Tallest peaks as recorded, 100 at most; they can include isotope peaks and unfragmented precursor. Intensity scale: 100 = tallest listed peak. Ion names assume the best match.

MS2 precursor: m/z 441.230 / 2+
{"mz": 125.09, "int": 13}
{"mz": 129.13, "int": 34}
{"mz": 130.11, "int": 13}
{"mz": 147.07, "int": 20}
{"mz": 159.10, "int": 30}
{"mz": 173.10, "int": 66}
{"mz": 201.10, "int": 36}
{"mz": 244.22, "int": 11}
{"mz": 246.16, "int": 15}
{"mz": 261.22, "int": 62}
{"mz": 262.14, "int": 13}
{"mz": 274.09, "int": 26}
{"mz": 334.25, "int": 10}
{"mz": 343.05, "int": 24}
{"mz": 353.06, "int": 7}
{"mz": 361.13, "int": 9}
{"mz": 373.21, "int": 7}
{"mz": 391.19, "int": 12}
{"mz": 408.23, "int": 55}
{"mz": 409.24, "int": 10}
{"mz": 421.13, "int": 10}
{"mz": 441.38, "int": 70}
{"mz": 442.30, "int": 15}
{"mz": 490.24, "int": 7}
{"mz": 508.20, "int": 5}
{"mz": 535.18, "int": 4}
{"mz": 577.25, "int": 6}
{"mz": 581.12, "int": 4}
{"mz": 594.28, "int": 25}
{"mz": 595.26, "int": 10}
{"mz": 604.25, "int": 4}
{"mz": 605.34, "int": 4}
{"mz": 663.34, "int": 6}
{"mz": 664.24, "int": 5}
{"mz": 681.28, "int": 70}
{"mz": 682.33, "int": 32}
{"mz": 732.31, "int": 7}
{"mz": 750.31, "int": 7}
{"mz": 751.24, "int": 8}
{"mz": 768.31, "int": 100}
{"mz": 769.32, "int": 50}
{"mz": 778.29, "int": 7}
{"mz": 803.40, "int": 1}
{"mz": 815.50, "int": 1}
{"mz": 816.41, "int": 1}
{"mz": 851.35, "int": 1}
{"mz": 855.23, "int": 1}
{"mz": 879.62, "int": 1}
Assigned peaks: y1 147.07, y2 261.22, y3 408.23, y4 594.28, y5 681.28, y6 768.31, b2 201.10, y1-H2O 129.13, y3-NH3 391.19, y4-NH3 577.25, y5-H2O 663.34, y6-H2O 750.31, y6-NH3 751.24, b5-NH3 604.25, a2 173.10, imm W 159.10, y3 M+1 409.24, y4 M+1 595.26, y5 M+1 682.33, y6 M+1 769.32
Leading candidate: LSSWFNK
Assignment confidence: 0.99
Lower-ranked matches: none
Modifications: none | Calculated monoisotopic mass: 880.4443 Da | Share of listed intensity explained: 69% | Protein: AMP deaminase (ampd1, Q6P3G5) | Protein's organism: Danio rerio | Precursor neutral mass: 880.445 Da

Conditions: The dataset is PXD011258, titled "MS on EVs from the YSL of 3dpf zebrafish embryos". The sample analysed here came from Danio rerio. Recorded for this sample: material: extracellular vesicles. The peptides come from proteins digested with trypsin. Which instrument and fragmentation? LTQ Orbitrap and HCD. Fragment masses are of low resolution, good to about 0.5 m/z.